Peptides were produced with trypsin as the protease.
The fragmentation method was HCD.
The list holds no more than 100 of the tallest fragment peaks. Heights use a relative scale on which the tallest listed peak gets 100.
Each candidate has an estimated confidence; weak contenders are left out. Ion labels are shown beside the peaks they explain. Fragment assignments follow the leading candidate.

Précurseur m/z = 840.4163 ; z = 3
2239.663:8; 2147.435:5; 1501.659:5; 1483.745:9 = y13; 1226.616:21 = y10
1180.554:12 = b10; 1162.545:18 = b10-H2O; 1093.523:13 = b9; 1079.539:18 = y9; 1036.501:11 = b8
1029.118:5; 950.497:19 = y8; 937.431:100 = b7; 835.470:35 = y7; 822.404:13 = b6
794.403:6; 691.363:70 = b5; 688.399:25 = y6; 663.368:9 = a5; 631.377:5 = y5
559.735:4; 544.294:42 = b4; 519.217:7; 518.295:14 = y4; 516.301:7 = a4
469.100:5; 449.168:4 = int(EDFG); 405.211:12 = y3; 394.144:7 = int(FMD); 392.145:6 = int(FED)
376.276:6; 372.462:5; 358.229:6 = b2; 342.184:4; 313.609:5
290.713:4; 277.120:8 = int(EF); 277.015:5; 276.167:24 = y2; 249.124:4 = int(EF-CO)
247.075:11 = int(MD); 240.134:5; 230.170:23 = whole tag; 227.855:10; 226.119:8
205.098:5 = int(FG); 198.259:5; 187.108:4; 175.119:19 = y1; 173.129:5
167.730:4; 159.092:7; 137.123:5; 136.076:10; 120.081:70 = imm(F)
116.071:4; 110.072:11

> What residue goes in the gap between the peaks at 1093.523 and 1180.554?
Here the gap is 87.031, a match for serine (S) with its residue mass of 87.032.

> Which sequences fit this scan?
1. (tmt)-AGGEFMDVGSLFEDFGLIETR (very high, 99%)

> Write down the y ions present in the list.
y1, y2, y3, y4, y5, y6, y7, y8, y9, y10 and y13.

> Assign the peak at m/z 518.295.
At m/z 518.295 the ion is y4, which denotes the last 4 residues (IETR), charge 1+.